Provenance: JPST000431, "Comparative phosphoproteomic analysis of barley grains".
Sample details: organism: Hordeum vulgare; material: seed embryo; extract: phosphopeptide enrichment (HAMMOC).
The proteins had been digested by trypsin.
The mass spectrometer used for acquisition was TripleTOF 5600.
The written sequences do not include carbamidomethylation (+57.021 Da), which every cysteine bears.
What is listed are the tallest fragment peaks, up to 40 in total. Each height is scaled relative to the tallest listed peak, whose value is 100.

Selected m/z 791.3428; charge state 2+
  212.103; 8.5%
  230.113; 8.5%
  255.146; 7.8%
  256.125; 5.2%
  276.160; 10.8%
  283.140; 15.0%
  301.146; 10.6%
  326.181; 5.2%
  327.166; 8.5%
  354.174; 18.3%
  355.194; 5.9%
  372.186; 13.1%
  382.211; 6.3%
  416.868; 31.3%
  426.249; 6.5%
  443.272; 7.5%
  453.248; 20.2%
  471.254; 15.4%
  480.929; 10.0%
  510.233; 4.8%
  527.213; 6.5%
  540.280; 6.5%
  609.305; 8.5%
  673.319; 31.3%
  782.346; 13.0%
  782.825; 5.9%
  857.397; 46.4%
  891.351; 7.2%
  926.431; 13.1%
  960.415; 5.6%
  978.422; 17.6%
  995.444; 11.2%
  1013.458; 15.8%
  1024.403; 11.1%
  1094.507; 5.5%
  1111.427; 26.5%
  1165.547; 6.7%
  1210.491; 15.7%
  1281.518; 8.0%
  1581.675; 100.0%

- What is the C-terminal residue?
  Lysine, i.e. K.

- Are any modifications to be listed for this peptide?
  Yes, as follows: phosphorylation on S8.

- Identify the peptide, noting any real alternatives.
  1. AGTAAVSS[+79.9663]PSPANDEK, secure

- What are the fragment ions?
  y2 = 276.160; y6 = 673.319; y8 = 857.397; y9 = 1024.403; y10 = 1111.427; y11 = 1210.491; y12 = 1281.518; b3 = 230.113; b4 = 301.146; b5 = 372.186; b6 = 471.254; y9-H3PO4 = 926.431; y10-H3PO4 = 1013.458; b3-H2O = 212.103; b4-H2O = 283.140; b5-H2O = 354.174; b6-H2O = 453.248; b7-H2O = 540.280; b10-H2O = 891.351; precursor-H2O++ = 782.346; precursor-NH3++ = 782.825; precursor = 1581.675

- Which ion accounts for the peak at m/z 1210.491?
  The identity of the m/z 1210.491 peak is y11: the last 11 residues (VSSPSPANDEK), charge 1+.